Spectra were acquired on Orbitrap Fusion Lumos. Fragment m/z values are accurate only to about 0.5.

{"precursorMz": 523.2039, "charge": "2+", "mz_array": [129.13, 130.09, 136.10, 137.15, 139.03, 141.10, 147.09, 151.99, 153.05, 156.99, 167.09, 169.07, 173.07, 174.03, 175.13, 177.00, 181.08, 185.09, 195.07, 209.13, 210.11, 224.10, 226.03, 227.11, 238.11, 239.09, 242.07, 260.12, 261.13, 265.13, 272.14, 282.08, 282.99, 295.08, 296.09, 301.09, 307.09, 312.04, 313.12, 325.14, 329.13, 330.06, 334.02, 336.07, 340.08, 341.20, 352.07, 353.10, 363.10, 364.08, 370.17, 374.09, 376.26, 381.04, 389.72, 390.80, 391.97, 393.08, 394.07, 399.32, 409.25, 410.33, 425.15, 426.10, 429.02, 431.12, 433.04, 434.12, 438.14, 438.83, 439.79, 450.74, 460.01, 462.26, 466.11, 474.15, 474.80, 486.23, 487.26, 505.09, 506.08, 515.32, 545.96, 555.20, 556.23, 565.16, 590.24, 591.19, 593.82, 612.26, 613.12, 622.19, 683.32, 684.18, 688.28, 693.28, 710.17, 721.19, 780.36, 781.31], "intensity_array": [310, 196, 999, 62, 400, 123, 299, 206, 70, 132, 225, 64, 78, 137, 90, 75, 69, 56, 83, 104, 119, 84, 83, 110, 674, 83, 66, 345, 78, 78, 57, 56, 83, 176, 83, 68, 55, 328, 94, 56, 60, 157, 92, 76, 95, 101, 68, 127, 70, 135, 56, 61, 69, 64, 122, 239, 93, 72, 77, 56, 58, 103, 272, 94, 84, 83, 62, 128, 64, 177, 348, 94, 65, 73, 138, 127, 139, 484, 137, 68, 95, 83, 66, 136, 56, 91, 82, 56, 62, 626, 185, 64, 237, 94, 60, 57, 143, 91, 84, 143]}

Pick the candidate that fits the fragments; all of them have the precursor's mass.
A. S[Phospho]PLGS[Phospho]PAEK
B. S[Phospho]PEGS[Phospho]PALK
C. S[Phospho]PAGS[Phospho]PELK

C = S[Phospho]PAGS[Phospho]PELK. Matched b and y ions: 5 for A, 8 for B and 11 for C.

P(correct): 99%
Peak labels: 129.13 is y1-H2O, 147.09 is y1, 167.09 is b2-H3PO4, 238.11 is b3-H3PO4, 260.12 is y2, 265.13 is b2, 295.08 is b4-H3PO4, 336.07 is b3, 393.08 is b4, 439.79 is y8^2+, 474.15 is precursor-H3PO4^2+, 486.23 is y4, 487.26 is y4 isotope, 555.20 is y5-H3PO4, 556.23 is y5-H3PO4 isotope, 612.26 is y6-H3PO4, 613.12 is y6-H3PO4 isotope, 683.32 is y7-H3PO4, 684.18 is y7-H3PO4 isotope, 688.28 is b7-H3PO4, 693.28 is y6-NH3, 710.17 is y6, 780.36 is y8-H3PO4, 781.31 is y7